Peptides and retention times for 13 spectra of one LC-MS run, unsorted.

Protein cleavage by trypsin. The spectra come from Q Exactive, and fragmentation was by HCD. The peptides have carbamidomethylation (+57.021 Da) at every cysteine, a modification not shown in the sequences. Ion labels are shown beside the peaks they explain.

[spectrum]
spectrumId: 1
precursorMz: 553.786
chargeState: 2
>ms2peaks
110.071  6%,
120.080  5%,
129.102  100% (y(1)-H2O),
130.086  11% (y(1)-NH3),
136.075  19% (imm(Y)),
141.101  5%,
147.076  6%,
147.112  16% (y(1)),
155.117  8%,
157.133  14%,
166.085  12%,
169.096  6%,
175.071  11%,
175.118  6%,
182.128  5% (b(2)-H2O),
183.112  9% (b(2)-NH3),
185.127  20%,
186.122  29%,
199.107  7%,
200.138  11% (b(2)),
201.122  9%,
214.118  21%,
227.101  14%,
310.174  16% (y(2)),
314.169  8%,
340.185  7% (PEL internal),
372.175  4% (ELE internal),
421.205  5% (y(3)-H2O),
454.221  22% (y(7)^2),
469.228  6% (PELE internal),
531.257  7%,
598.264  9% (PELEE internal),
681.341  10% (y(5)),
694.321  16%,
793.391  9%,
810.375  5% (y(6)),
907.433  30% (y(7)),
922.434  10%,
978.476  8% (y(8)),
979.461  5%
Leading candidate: KAPELEEYK
Match confidence: secure
RT (min): 30.5

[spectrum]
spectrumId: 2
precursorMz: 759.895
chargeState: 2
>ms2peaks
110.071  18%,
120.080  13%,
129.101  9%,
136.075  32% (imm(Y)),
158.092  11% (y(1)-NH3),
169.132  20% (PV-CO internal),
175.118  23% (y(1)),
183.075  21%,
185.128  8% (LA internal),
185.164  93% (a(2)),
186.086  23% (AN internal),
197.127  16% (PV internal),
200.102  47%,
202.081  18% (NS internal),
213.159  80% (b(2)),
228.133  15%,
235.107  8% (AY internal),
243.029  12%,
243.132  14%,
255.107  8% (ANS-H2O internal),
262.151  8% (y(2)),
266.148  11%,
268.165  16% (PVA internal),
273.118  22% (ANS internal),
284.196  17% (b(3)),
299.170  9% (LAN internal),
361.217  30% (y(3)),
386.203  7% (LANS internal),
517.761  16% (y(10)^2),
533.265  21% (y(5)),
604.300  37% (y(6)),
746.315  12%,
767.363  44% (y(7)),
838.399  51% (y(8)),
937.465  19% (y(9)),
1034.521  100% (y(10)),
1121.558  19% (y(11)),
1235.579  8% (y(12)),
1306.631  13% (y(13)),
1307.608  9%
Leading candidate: VLANSPVAYAGDVSR
Match confidence: secure
RT (min): 73.5

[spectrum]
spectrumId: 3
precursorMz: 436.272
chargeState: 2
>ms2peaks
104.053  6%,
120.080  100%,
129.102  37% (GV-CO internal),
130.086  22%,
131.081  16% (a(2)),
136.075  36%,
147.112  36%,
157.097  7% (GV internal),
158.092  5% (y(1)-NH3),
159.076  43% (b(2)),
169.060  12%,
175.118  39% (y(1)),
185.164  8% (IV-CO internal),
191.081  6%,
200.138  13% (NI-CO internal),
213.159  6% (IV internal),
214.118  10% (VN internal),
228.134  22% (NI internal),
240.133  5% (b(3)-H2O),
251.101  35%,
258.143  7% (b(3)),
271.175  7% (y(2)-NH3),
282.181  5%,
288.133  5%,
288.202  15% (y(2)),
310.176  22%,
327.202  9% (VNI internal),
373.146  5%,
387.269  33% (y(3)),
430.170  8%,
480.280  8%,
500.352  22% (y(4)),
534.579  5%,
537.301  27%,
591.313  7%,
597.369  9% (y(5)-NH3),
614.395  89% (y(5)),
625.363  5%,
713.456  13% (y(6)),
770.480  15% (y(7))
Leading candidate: TGVNIVLR
Match confidence: secure
RT (min): 60.8

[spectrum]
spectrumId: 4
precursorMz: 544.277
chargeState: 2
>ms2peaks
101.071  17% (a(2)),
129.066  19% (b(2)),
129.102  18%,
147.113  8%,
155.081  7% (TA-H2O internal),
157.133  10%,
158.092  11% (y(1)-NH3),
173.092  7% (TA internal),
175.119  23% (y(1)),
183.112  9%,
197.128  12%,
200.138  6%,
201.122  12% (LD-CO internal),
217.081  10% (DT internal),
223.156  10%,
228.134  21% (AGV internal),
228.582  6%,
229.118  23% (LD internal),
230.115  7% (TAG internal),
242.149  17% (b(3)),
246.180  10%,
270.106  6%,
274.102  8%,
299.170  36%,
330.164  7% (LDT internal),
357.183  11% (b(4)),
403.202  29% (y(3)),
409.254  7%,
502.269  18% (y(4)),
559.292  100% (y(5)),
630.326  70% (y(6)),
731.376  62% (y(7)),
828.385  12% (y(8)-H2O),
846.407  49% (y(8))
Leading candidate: GALDTAGVNNR
Match confidence: secure
RT (min): 30.6

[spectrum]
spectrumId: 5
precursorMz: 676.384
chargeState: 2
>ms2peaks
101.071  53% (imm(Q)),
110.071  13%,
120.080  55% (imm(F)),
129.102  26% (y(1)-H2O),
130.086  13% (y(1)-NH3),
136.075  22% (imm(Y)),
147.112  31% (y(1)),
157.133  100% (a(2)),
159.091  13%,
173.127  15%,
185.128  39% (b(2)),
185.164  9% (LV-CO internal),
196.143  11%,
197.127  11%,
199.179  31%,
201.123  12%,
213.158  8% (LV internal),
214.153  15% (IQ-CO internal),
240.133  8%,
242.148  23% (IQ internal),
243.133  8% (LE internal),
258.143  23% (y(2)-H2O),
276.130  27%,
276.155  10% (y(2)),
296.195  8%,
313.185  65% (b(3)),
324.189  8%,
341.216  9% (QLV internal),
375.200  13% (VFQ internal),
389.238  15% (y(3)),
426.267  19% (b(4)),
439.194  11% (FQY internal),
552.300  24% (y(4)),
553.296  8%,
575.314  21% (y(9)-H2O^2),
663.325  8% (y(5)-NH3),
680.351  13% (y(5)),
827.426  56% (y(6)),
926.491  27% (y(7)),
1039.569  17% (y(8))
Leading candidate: AIQLVFQYLEK
Match confidence: secure
RT (min): 128.9

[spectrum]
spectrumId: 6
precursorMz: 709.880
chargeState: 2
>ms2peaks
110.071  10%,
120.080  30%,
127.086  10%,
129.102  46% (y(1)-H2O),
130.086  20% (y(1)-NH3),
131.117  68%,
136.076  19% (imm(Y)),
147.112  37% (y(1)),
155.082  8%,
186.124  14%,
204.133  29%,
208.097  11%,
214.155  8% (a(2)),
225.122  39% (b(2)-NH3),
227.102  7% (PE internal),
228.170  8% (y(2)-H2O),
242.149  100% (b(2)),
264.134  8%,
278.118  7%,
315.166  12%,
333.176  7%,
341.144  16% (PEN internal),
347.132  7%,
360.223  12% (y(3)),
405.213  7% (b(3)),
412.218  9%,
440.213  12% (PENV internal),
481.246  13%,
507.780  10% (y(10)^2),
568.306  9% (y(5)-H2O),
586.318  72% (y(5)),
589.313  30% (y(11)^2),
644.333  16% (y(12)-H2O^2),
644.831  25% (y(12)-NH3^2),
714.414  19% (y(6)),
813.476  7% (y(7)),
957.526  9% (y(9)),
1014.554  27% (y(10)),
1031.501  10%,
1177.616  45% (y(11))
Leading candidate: IQYGGSVKPENVK
Match confidence: secure
RT (min): 35.5

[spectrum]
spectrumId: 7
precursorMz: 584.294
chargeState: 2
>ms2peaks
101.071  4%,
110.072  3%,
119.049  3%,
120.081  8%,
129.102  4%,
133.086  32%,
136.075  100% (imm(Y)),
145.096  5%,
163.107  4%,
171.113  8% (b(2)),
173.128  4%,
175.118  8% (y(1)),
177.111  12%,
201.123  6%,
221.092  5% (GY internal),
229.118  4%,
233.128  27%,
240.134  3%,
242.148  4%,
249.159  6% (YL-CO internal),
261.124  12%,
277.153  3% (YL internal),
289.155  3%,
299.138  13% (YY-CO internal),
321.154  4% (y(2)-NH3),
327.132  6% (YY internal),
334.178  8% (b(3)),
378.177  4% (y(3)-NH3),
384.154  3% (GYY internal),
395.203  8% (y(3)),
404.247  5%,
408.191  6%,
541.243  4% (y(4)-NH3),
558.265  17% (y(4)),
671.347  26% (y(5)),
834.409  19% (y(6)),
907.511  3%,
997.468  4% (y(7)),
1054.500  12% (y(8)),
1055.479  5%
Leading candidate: LGYYLYGYR
Match confidence: secure
RT (min): 90.2

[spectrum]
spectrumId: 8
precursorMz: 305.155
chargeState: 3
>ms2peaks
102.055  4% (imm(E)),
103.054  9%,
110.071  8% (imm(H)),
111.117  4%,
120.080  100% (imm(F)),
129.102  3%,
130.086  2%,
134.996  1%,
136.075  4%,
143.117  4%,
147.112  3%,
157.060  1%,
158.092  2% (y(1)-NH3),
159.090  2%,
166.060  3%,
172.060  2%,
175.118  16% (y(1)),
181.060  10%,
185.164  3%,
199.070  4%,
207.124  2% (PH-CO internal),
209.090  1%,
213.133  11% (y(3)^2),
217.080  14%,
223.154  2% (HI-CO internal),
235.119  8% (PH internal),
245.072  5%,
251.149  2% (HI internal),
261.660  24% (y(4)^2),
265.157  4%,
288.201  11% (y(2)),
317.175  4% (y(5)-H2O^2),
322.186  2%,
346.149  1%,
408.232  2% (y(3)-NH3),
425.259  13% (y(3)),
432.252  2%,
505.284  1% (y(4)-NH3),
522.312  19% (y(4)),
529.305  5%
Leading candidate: FDEPHIR
Match confidence: secure
RT (min): 40.6

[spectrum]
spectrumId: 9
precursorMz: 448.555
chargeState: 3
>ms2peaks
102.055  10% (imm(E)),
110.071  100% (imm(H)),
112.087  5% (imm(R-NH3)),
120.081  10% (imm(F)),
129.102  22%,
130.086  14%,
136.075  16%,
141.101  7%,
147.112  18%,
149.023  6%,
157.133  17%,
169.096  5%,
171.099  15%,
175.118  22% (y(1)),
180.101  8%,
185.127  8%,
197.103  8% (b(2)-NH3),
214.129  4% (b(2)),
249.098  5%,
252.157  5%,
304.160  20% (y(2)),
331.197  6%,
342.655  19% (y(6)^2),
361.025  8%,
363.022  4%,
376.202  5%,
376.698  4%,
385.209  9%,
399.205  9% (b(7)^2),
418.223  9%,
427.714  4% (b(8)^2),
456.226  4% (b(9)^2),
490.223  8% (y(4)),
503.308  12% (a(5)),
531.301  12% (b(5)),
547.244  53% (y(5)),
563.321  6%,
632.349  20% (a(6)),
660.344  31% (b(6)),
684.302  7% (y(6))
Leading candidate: GRFGLEHGGEER
Match confidence: secure
RT (min): 22.8

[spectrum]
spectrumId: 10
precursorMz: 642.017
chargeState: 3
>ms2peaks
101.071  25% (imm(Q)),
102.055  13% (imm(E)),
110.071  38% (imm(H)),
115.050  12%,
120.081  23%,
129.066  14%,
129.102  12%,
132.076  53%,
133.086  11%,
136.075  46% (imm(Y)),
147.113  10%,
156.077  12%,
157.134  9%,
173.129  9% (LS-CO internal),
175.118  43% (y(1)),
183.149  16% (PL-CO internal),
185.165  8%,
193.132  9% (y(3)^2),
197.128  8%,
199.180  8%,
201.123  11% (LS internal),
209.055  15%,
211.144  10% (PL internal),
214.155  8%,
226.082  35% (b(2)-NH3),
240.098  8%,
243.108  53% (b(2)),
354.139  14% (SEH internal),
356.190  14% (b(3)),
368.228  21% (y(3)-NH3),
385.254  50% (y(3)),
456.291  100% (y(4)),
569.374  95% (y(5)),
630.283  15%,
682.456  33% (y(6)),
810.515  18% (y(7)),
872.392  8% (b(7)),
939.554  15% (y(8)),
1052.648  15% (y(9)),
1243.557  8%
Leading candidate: NQLSEHYLEQLIAPLR
Match confidence: secure
RT (min): 133.1

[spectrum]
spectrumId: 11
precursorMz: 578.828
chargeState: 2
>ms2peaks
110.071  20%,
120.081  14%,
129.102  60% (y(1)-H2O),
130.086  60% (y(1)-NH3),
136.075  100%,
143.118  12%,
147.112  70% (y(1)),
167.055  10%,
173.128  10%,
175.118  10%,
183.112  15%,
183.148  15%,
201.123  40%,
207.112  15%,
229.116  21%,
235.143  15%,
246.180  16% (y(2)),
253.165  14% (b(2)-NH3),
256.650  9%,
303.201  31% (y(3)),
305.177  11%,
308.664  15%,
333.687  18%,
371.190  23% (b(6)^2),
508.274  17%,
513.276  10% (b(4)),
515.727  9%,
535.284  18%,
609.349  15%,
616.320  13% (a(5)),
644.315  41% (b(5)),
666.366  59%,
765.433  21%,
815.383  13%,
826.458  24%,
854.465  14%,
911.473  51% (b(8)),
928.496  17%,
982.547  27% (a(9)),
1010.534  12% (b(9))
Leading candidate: LRENMPIGVK
Match confidence: secure
RT (min): 43.7

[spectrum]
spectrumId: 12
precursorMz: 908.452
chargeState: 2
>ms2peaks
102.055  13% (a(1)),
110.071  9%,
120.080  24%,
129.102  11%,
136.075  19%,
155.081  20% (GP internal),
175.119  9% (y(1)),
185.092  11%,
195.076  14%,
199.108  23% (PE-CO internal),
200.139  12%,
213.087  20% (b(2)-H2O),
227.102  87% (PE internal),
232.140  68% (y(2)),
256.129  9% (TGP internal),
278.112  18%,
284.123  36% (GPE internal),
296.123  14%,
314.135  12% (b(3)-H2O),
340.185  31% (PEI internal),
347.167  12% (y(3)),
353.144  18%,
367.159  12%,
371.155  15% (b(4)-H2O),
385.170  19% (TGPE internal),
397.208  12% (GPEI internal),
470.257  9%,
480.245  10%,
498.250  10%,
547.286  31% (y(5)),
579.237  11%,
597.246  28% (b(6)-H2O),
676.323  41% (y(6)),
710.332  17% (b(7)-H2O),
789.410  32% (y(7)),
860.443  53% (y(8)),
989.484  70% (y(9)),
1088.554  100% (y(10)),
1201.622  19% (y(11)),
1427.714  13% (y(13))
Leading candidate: ETTGPEIVEAIESLDGR
Match confidence: secure
RT (min): 149.8

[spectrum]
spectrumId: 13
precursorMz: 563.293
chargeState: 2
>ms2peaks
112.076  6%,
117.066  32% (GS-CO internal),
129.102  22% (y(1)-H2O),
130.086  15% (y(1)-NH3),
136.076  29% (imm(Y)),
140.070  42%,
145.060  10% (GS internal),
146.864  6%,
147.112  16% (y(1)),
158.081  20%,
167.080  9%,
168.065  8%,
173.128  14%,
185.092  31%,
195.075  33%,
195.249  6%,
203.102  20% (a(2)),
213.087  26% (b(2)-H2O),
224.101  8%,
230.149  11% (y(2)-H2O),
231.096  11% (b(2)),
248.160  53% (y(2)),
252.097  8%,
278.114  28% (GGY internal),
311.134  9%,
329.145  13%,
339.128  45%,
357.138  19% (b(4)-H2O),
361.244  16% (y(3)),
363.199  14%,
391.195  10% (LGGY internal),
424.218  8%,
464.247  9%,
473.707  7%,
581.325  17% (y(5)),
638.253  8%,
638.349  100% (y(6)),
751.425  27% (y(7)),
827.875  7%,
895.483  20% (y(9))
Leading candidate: ETGSLGGYITK
Match confidence: secure
RT (min): 56.9